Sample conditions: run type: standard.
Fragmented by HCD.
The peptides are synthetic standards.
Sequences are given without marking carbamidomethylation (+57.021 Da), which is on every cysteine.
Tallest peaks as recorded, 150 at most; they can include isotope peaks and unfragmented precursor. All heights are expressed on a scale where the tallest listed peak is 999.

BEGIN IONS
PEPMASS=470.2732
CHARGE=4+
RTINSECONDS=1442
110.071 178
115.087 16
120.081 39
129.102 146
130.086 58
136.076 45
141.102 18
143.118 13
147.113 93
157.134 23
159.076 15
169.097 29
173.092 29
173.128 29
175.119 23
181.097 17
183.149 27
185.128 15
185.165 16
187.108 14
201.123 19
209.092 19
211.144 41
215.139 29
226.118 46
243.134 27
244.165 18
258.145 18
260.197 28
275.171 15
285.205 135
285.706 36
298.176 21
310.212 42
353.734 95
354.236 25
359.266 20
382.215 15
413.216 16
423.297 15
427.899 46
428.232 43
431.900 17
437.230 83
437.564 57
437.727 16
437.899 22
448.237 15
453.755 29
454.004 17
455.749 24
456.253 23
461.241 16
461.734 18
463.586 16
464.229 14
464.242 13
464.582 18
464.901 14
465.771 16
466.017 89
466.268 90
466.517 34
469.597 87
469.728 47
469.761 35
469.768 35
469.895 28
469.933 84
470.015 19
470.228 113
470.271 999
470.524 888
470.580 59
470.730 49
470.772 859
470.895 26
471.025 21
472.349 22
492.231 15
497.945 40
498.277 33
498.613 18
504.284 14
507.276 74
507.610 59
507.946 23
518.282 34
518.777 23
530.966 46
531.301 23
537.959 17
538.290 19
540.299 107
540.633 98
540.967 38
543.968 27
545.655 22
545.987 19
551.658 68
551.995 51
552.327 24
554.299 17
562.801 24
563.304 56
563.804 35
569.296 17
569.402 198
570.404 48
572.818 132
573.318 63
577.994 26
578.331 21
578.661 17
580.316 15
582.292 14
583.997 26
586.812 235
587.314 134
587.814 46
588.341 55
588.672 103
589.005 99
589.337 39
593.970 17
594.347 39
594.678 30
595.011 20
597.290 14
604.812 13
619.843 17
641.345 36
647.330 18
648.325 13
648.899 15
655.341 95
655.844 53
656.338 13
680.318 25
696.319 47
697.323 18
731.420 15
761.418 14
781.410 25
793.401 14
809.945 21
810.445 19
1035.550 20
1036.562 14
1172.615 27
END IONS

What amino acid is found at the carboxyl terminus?
The residue is lysine (K).

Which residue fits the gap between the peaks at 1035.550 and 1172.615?
The two peaks differ by 137.065; this matches histidine (H), residue mass 137.059.

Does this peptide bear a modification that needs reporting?
Nope.

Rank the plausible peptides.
{"PQENISRPIHHPLVLK": "99%"}

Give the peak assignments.
immonium H (110.07), y1-H2O+ (129.10), y1-NH3+ (130.09), y1+ (147.11), int. IS-CO (173.13), int. PI-CO (183.15), int. IS (201.12), b2-NH3+ (209.09), int. PI (211.14), b2+ (226.12), y2+ (260.20), y5++ (285.21), y5++ isotope (285.71), int. PLV (310.21), y6++ (353.73), y6++ isotope (354.24), y3+ (359.27), b7++ (413.22), int. PLVL (423.30), b11+++ (437.23), b11+++ isotope (437.56), b11+++ 2nd isotope (437.90), precursor-H2O++++ (465.77), precursor-NH3++++ (466.02), precursor-NH3++++ isotope (466.27), precursor-NH3++++ 2nd isotope (466.52), precursor++++ (470.27), precursor++++ isotope (470.52), precursor++++ 2nd isotope (470.77), precursor++++ 3rd isotope (471.03), y4+ (472.35), b13+++ (507.28), b13+++ isotope (507.61), b13+++ 2nd isotope (507.95), b9++ (518.28), b14+++ (540.30), b14+++ isotope (540.63), b14+++ 2nd isotope (540.97), y14+++ (551.66), y14+++ isotope (552.00), y14+++ 2nd isotope (552.33), y5+ (569.40), y5+ isotope (570.40), b15+++ (577.99), b15+++ isotope (578.33), b15+++ 2nd isotope (578.66), b5+ (582.29), b10++ (586.81), b10++ isotope (587.31), b10++ 2nd isotope (587.81), y15+++ (594.35), y15+++ isotope (594.68), y15+++ 2nd isotope (595.01), y11++ (648.90), b11++ (655.34), b11++ isotope (655.84), b14++ (809.95), b14++ isotope (810.45), b9+ (1035.55), b9+ isotope (1036.56), b10+ (1172.62)

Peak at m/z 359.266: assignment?
m/z 359.266 represents y3+, namely the last 3 residues (VLK), charge 1+.

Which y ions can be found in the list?
y1, y2, y3, y4, y5, y6, y11, y14 and y15.

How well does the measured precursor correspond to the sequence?
The error is +0.1 ppm, given a calculated m/z of 470.2732.